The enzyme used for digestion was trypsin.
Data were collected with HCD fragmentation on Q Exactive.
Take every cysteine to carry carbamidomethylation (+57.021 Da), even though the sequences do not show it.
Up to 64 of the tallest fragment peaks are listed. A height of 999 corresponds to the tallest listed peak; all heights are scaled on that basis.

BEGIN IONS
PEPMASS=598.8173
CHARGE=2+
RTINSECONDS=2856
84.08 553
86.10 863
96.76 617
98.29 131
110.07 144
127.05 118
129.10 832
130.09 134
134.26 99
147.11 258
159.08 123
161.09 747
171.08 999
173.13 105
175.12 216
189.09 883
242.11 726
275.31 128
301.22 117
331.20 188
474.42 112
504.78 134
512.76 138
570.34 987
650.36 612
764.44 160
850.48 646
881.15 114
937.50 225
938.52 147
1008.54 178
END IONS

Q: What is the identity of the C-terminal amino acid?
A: Lysine [K].

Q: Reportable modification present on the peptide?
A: None to report.

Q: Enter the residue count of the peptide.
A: Length: 11 residues.

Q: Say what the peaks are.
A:
- 147.11: y1 +K
- 331.20: y3 +PS
- 650.36: y5 +YR
- 850.48: y7 +SI
- 937.50: y8 +S
- 1008.54: y9 +A
- 504.78: y9++
- 189.09: b2 +TS
- 129.10: y1-H2O
- 130.09: y1-NH3
- 171.08: b2-H2O
- 242.11: b3-H2O
- 161.09: a2
- 159.08: internal SA
- 84.08: immonium K-NH3
- 86.10: immonium L/I

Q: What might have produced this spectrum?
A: TSASSIYRPSK (high)

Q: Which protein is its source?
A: SKI-interacting protein SKIP SNW domain-containing protein (TRIADDRAFT_51016, B3SAC1, Trichoplax adhaerens), residues 454 to 464.

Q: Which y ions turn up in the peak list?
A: y1, y3, y5, y7, y8 and y9.

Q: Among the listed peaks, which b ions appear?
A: b2.